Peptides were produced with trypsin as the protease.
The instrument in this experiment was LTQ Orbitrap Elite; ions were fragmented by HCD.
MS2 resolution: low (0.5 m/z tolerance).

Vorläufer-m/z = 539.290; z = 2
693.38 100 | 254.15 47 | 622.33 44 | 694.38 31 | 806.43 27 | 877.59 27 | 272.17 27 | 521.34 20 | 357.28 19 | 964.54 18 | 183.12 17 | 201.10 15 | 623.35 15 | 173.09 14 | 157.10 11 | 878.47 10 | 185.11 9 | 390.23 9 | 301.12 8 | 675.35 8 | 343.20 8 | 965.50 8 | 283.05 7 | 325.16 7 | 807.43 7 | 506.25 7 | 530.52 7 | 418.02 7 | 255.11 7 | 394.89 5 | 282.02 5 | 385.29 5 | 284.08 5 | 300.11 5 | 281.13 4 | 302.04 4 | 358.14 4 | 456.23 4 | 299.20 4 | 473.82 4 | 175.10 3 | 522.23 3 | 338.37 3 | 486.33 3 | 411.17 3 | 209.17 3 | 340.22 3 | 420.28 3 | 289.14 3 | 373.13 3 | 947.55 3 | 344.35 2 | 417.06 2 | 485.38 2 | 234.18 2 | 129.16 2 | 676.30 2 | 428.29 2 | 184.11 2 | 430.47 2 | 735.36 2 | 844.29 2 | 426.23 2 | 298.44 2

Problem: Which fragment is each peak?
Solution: 175.10 -> y1 +R, 289.14 -> y2 +N, 390.23 -> y3 +T, 521.34 -> y4 +M, 622.33 -> y5 +T, 693.38 -> y6 +A, 806.43 -> y7 +I, 877.59 -> y8 +A, 964.54 -> y9 +S, 201.10 -> b2 +LS, 272.17 -> b3 +A, 385.29 -> b4 +I, 456.23 -> b5 +A, 157.10 -> y1-H2O, 675.35 -> y6-H2O, 947.55 -> y9-NH3, 183.12 -> b2-H2O, 254.15 -> b3-H2O, 173.09 -> a2, 357.28 -> a4, 428.29 -> a5, 522.23 -> y4 M+1, 623.35 -> y5 M+1, 694.38 -> y6 M+1, 807.43 -> y7 M+1, 878.47 -> y8 M+1, 965.50 -> y9 M+1

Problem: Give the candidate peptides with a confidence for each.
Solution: LSAIATMTNR, 0.99

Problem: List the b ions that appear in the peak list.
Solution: b2, b3, b4 and b5.

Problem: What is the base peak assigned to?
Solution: Peak at m/z 693.38, assigned y6: the last 6 residues (ATMTNR), charge 1+.

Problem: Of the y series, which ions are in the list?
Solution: y1, y2, y3, y4, y5, y6, y7, y8 and y9.